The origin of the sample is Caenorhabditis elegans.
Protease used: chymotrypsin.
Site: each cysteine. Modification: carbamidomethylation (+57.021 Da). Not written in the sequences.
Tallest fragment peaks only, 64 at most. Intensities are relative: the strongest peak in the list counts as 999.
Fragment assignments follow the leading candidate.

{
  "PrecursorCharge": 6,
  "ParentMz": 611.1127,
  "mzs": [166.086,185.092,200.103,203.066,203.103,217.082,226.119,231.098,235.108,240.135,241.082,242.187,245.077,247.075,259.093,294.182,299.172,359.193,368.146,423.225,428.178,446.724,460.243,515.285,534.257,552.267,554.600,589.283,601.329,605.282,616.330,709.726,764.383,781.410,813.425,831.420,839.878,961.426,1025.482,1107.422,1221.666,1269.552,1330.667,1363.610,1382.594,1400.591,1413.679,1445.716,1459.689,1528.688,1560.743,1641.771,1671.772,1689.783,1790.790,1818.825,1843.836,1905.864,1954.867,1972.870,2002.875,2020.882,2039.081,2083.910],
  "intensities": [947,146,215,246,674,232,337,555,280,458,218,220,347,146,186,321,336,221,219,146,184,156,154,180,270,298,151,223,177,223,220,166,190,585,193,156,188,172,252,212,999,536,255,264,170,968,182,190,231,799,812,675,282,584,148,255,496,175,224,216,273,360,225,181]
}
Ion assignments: 1400.591 y11; 166.086 y1; 1560.743 b13; 1528.688 y12; 1641.771 y13; 203.103 a2; 781.410 y6; 1689.783 b14; 231.098 b2; 1269.552 y10; 1843.836 y15; 2020.882 b17; 245.077 ED internal; 294.182 y2; 552.267 y4; 1671.772 b14-H2O; 2002.875 b17-H2O; 534.257 y4-H2O; 1818.825 b15; 1025.482 y8; 203.066 SD internal; 217.082 ES internal; 1954.867 y16-H2O; 589.283 b5; 359.193 b3; 242.187 KI internal; 241.082 EE-H2O internal; 1972.870 y16; 1445.716 b12; 764.383 y6-NH3; 259.093 EE internal; 2083.910 y17-H2O; 515.285 KEEK internal; 601.329 b10²⁺; 1905.864 b16; 831.420 b7; 446.724 y7-H2O²⁺; 460.243 b4; 247.075 MD internal; 423.225 y3
ID: TEKTENKIKEEDDEESDIKMDEDETKEEKF (near certain, 99%)
Modified residues: none
Elemental formula: C151H241N37O66S
Monoisotopic mass: 3660.6360 Da
Error: -0.9 ppm
Explained intensity: 70%
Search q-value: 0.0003
Observed mass: 3660.633 Da